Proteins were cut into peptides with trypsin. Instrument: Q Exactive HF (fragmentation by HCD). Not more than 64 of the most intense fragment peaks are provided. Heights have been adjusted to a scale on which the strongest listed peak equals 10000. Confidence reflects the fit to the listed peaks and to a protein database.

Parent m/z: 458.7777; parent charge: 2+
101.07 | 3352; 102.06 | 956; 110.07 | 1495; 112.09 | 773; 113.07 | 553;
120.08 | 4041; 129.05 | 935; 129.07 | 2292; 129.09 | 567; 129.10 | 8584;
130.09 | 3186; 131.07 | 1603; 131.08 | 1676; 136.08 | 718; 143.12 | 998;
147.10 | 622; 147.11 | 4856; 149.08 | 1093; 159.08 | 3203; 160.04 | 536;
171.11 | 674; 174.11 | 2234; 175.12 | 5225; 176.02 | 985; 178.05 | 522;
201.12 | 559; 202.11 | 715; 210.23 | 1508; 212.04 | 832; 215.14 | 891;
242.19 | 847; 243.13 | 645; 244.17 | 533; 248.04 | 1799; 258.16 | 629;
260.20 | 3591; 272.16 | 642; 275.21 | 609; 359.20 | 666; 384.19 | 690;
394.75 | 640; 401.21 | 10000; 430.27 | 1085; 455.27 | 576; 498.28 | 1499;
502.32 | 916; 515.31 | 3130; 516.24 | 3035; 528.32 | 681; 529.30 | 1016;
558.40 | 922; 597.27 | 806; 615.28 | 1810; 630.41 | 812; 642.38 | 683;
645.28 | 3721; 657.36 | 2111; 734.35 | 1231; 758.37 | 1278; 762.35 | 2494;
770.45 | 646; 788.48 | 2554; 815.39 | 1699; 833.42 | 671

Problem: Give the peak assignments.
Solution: 147.11 -> y1 +K; 260.20 -> y2 +L; 502.32 -> y4 +LE; 630.41 -> y5 +K; 788.48 -> y7 +GT; 394.75 -> y7^2; 129.07 -> b2 +GA; 528.32 -> b6; 657.36 -> b7 +E; 770.45 -> b8 +L; 129.10 -> y1-H2O; 130.09 -> y1-NH3; 242.19 -> y2-H2O; 101.07 -> a2; 102.06 -> imm E

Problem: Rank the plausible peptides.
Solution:
  GAGTKLELK (90%)
  GAGTKLEIK (10%)
Mass alone cannot separate the I and L versions.